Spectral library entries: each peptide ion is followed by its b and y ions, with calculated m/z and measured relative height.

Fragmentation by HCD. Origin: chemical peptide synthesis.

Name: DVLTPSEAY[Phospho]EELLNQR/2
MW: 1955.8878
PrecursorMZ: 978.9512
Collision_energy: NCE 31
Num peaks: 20
175.119 7 y1
215.103 51 b2
303.178 9 y2
328.187 35 b3
417.220 25 y3
429.234 24 b4
530.305 22 y4
643.389 17 y5
672.795 1 y10^2
716.311 2 y11^2
764.838 100 y12^2
772.431 13 y6
815.361 24 y13^2
901.474 17 y7
1144.503 24 y8
1215.541 31 y9
1344.583 4 y10
1431.615 18 y11
1528.668 80 y12
1629.716 6 y13

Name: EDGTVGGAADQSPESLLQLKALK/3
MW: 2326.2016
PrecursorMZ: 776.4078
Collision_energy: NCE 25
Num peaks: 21
147.113 1 y1
245.077 2 b2
302.098 2 b3
331.234 2 y3
403.146 8 b4
459.329 1 y4
502.214 6 b5
620.387 3 y11^2
663.903 2 y12^2
727.932 3 y13^2
785.446 6 y14^2
813.556 1 y7
820.965 15 y15^2
856.483 7 y16^2
884.994 21 y17^2
913.505 100 y18^2
963.039 23 y19^2
1013.563 2 y20^2
1042.073 5 y21^2
1239.767 4 y11
1326.799 2 y12

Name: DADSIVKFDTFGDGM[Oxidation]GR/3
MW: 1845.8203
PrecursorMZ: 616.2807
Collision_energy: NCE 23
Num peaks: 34
187.071 31 b2
232.140 2 y2
276.116 3 y5^2
302.098 21 b3
304.626 9 y6^2
378.161 27 y7^2
379.176 3 y3
389.130 17 b4
428.685 6 y8^2
436.197 19 y4
496.240 3 b9^2
502.214 11 b5
546.764 12 b10^2
551.224 21 y5
559.732 2 y10^2
601.283 9 b6
608.246 100 y6
620.298 2 b11^2
623.780 20 y11^2
648.809 2 b12^2
673.314 66 y12^2
706.322 1 b13^2
729.378 4 b7
729.856 24 y13^2
755.314 20 y7
773.372 41 y14^2
830.885 69 y15^2
856.362 6 y8
876.446 3 b8
971.389 3 y9
991.473 8 b9
1092.521 25 b10
1118.457 4 y10
1239.589 2 b11

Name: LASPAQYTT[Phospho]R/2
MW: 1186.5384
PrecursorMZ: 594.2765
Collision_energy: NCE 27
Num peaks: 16
175.119 11 y1
185.128 69 b2
272.160 35 b3
369.213 3 b4
440.250 3 b5
457.181 6 y3
458.700 100 y7^2
502.216 74 y8^2
537.734 3 y9^2
568.309 4 b6
620.244 22 y4
748.303 8 y5
819.340 25 y6
916.392 86 y7
1003.424 44 y8
1074.462 13 y9

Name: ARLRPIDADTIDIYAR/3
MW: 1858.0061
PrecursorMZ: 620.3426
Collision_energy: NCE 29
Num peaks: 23
175.119 14 y1
228.146 2 b2
246.156 2 y2
249.169 6 b4^2
409.219 5 y3
411.751 79 b7^2
447.269 3 b8^2
497.331 2 b4
504.783 79 b9^2
522.303 50 y4
555.307 6 b10^2
637.330 28 y5
669.362 100 b12^2
725.904 19 b13^2
750.414 8 y6
759.899 2 y13^2
807.436 14 b14^2
816.441 13 y14^2
842.954 9 b15^2
851.462 38 y7
966.489 6 y8
1037.526 31 y9
1152.553 2 y10

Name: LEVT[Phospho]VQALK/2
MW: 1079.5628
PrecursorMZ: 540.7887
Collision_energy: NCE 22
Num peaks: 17
147.113 13 y1
243.134 100 b2
260.197 6 y2
331.234 13 y3
342.202 15 b3
419.725 23 y7^2
459.293 32 y4
484.247 8 y8^2
523.216 2 b4
558.361 11 y5
622.285 7 b5
739.375 25 y6
750.343 3 b6
821.380 3 b7
838.443 93 y7
934.465 4 b8
967.486 11 y8